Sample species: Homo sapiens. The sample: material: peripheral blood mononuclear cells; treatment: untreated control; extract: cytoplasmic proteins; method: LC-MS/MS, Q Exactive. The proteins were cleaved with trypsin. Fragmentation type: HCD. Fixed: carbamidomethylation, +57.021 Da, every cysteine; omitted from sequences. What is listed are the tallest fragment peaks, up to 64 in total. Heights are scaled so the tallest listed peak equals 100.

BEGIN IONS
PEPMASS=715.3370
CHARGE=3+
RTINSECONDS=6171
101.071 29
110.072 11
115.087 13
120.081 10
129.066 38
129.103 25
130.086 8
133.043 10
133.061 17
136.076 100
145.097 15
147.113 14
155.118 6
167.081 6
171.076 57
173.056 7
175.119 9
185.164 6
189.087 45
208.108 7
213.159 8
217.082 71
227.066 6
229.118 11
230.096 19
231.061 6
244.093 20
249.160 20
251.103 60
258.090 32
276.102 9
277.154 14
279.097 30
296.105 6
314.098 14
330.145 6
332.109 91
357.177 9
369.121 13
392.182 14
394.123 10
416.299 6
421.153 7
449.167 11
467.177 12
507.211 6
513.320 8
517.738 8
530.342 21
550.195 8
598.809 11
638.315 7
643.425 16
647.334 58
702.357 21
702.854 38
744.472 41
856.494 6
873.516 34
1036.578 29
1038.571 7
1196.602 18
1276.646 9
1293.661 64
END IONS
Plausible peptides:
  TDDYLDQPCYETINRIK (firm)
Molecular formula: C92H142N24O33S | Calculated mass: 2142.9892 Da | Explained intensity: 78% | From protein: Rab GDP dissociation inhibitor beta (GDI2, P50395) | Measured neutral mass: 2142.989 Da | Residues whose order the peaks leave open: T1-D2, Y4-Q7, R15-I16
Fragment assignments:
m/z 101.071: Imm-Q
m/z 129.103: y1-H2O+
m/z 130.086: y1-NH3+
m/z 133.043: Imm-C(cam)
m/z 136.076: Imm-Y
m/z 147.113: y1+
m/z 189.087: a2+
m/z 217.082: b2+
m/z 229.118: internal LD
m/z 230.096: internal PC-CO
m/z 231.061: internal DD
m/z 244.093: internal DQ
m/z 249.160: internal YL-CO
m/z 251.103: internal DY-CO
m/z 258.090: internal PC
m/z 277.154: internal YL
m/z 279.097: internal DY
m/z 314.098: b3-H2O+
m/z 332.109: b3+
m/z 357.177: internal LDQ
m/z 392.182: internal DYL
m/z 394.123: internal DDY
m/z 416.299: y3+
m/z 421.153: internal PCY
m/z 507.211: internal DDYL
m/z 513.320: y4-NH3+
m/z 530.342: y4+
m/z 550.195: internal PCYE
m/z 598.809: y9++
m/z 643.425: y5+
m/z 647.334: y10++
m/z 702.357: y11-H2O++
m/z 702.854: y11-NH3++
m/z 744.472: y6+
m/z 856.494: y7-NH3+
m/z 873.516: y7+
m/z 1036.578: y8+
m/z 1196.602: y9+
m/z 1276.646: y10-NH3+
m/z 1293.661: y10+